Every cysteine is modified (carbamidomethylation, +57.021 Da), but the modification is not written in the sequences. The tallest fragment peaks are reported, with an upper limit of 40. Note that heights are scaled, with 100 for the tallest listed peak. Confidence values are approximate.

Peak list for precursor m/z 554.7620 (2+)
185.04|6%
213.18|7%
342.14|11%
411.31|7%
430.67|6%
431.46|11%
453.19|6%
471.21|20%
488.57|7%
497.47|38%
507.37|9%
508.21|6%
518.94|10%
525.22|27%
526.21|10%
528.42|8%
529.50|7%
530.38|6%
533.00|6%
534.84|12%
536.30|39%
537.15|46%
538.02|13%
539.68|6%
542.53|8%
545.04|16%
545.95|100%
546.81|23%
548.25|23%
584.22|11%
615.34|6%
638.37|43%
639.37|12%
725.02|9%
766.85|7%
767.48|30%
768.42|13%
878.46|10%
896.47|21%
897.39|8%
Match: DPEELNTYK
Assignment confidence: almost certain
Other contenders: n/a
Elemental formula: C48H73N11O19; Theoretical neutral mass: 1107.5084 Da; Precursor error: +0.9 ppm; Backbone bonds with an ion: 6 of 8; Organism: Borreliella burgdorferi; Observed mass: 1107.509 Da; Order not fixed by the main ion series: T7-K9
Fragment matches:
545.95	precursor-H2O(2+)
638.37	y5
497.47	y8(2+)
767.48	y6
525.22	y4
896.47	y7
471.21	b4
768.42	y6 M+1
639.37	y5 M+1
342.14	b3
584.22	b5
526.21	y4 M+1
878.46	y7-H2O
897.39	y7 M+1
213.18	b2
411.31	y3
185.04	a2
453.19	b4-H2O

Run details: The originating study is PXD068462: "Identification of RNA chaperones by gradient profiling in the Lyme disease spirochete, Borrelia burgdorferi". This sample is of Borreliella burgdorferi origin. Sample details: run type: fraction series; strain: B31-5A4; material: cell lysate; medium: BSK-II medium; extract: glycerol gradient 10-40% fraction; fraction: fraction 2. Enzyme: trypsin. Acquisition: CID on LTQ Orbitrap Velos. The fragment scans are low resolution (about ±0.5 m/z).